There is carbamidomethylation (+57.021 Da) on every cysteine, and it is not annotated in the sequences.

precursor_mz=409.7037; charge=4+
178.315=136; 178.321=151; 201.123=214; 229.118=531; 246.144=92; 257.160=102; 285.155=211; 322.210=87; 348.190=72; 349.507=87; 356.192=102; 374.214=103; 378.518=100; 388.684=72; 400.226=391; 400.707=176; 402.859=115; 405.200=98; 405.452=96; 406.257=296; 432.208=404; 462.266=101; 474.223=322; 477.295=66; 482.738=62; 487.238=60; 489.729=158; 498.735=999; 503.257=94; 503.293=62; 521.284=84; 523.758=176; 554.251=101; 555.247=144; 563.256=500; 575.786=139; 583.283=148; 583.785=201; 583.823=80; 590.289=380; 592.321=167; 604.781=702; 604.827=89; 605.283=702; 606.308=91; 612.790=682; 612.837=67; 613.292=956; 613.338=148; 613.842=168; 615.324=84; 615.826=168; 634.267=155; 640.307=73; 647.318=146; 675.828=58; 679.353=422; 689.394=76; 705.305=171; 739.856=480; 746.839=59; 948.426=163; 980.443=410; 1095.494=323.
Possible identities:
1. KTGHTYQMVSEAQR (0.99)
Chemical formula: C68H110N22O23S
Monoisotopic mass: 1634.7835 Da
Precursor error: +1.3 ppm
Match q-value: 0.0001
Observed mass: 1634.786 Da
Fragment annotation:
374.21	y3
503.26	y4
590.29	y5
487.24	z4
1095.49	z9
474.22	b8(2+)
523.76	b9(2+)
349.51	b9(3+)
378.52	b10(3+)
482.74	c8(2+)
575.79	c10(2+)
640.31	c11(2+)
675.83	c12(2+)
739.86	c13(2+)
405.20	p-H2O(4+)
405.45	p-H2O(4+)+i

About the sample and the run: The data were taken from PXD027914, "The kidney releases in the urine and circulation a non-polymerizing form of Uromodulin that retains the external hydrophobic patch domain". Experimental condition: organism: Homo sapiens; method: Orbitrap Fusion Lumos, trypsin digest, EThcD. The protease here was trypsin. These are EThcD spectra.